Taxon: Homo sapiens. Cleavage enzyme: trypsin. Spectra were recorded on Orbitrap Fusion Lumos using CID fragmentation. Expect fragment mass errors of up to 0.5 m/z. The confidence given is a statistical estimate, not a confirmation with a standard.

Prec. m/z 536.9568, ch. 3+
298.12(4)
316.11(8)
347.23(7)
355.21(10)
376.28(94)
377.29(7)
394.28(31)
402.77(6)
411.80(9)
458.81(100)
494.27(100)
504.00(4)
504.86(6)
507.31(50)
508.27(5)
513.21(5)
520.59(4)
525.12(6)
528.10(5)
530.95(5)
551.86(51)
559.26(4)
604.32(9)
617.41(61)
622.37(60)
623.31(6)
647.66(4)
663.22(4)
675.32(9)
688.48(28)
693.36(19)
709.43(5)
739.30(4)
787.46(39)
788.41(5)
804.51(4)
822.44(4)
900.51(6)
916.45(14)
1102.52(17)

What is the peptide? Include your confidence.
[+229.1629]-SIEEVEADMK[+229.1629]
Estimated confidence: 99%

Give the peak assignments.
347.23 y4^2+ | 376.28 y1 | 377.29 y1 iso1 | 394.28 b5^2+ | 402.77 y5-H2O^2+ | 411.80 y5^2+ | 458.81 b6^2+ | 494.27 b7^2+ | 507.31 y2 | 508.27 y2 iso1 | 551.86 b8^2+ | 559.26 b3 | 604.32 y3-H2O | 617.41 b9^2+ | 622.37 y3 | 623.31 y3 iso1 | 675.32 y4-H2O | 688.48 b4 | 693.36 y4 | 787.46 b5 | 788.41 b5 iso1 | 822.44 y5 | 916.45 b6 | 1102.52 b8

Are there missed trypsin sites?
No, none.

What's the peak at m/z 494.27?
Assignment for m/z 494.27: b7^2+, i.e. the first 7 residues (SIEEVEA), charge 2+.

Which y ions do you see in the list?
y1, y2, y3, y4 and y5.

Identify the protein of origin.
Coiled-coil domain-containing protein 22 (CCDC22, O60826), residues 347 to 356.